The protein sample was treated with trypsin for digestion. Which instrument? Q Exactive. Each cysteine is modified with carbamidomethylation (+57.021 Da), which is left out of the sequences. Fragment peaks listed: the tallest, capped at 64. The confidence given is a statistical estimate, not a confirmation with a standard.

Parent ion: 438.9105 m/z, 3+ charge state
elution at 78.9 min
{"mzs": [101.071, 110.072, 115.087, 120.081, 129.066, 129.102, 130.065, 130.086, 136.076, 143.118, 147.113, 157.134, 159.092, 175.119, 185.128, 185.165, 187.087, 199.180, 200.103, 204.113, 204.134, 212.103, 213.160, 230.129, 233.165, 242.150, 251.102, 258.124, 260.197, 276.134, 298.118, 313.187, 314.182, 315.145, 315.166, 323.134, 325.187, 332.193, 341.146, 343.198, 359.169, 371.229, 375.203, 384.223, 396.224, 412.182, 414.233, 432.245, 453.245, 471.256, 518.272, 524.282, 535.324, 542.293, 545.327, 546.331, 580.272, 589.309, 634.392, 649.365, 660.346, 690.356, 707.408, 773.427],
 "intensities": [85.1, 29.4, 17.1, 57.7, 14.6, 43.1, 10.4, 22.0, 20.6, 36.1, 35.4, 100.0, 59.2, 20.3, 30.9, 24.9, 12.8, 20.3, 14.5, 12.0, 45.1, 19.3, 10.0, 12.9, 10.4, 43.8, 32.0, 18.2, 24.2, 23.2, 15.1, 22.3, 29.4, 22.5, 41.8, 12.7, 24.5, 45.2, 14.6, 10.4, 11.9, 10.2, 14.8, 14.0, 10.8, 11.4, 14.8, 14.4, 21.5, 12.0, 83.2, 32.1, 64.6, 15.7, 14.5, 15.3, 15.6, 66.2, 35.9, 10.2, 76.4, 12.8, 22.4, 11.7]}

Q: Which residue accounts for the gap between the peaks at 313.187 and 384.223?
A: Here the gap is 71.036, a match for alanine (A) with its residue mass of 71.037.

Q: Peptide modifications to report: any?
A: No reportable modification.

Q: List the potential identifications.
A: ALQASALAAWQGK
Match confidence: secure

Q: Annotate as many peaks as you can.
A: 147.11: y1, 204.13: y2, 332.19: y3, 518.27: y4, 589.31: y5, 660.35: y6, 773.43: y7, 185.13: b2, 313.19: b3, 384.22: b4, 471.26: b5, 542.29: b6, 129.10: y1-H2O, 130.09: y1-NH3, 314.18: y3-H2O, 315.17: y3-NH3, 453.25: b5-H2O, 524.28: b6-H2O, 157.13: a2, 200.10: int(QA), 230.13: int(AW-CO), 242.15: int(LQ), 258.12: int(AW), 315.15: int(WQ), 343.20: int(ASAL), 101.07: immonium Q, 159.09: immonium W

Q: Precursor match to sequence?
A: The m/z calculates to 438.9103, so the error is +0.4 ppm.

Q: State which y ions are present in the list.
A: y1, y2, y3, y4, y5, y6 and y7.